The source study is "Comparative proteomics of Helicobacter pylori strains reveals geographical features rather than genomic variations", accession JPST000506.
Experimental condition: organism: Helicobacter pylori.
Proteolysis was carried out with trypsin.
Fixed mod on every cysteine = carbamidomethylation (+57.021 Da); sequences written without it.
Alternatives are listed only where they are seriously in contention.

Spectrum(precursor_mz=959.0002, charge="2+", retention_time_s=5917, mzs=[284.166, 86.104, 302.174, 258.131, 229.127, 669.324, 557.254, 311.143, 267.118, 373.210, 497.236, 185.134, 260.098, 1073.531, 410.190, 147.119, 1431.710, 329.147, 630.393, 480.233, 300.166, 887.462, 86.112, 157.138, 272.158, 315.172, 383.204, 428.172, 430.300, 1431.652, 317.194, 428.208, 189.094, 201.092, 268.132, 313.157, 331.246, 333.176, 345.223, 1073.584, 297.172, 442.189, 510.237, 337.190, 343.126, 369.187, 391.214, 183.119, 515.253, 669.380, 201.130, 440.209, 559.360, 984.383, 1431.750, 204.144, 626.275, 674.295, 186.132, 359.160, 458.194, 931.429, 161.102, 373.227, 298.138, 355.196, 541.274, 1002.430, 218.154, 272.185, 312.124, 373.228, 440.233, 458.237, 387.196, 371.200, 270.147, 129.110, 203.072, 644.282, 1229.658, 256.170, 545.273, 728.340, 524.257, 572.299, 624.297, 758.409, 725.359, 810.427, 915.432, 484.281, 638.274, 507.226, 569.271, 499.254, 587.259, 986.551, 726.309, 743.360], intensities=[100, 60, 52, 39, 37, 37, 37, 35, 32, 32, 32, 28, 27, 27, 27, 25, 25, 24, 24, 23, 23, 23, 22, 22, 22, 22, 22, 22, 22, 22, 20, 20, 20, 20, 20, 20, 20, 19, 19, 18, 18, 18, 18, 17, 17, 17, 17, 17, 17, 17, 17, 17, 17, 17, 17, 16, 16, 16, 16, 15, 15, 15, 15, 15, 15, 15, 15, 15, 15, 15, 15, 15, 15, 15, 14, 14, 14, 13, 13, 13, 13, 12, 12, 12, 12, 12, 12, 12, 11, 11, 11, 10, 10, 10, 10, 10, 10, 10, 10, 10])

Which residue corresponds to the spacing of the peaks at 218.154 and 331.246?
The match is leucine or isoleucine (L/I): gap 113.092, residue mass 113.084.

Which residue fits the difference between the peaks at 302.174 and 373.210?
The two peaks differ by 71.036; this matches alanine (A), residue mass 71.037.

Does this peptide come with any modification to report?
No modification to report.

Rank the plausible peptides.
TSIAISDGVSVEQAEVLAK - 99%

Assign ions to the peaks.
147.119 y(1); 189.094 b(2); 201.130 y(2)-NH3; 218.154 y(2); 284.166 b(3)-H2O; 302.174 b(3); 311.143 internal EQA-H2O; 329.147 internal EQA; 331.246 y(3); 345.223 a(4); 355.196 b(4)-H2O; 359.160 internal SDGV; 373.210 b(4); 387.196 internal AISD; 430.300 y(4); 458.194 internal EQAE; 559.360 y(5); 630.393 y(6); 887.462 y(8); 986.551 y(9); 1073.584 y(10); 1229.658 y(12); 1431.750 y(14)

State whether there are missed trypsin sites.
No missed sites.

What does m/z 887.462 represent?
mz=887.462; ion=y(8); description=the last 8 residues (EQAEVLAK), charge 1+

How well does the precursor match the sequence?
That is an error of -12.7 ppm, since the calculated m/z is 959.0124.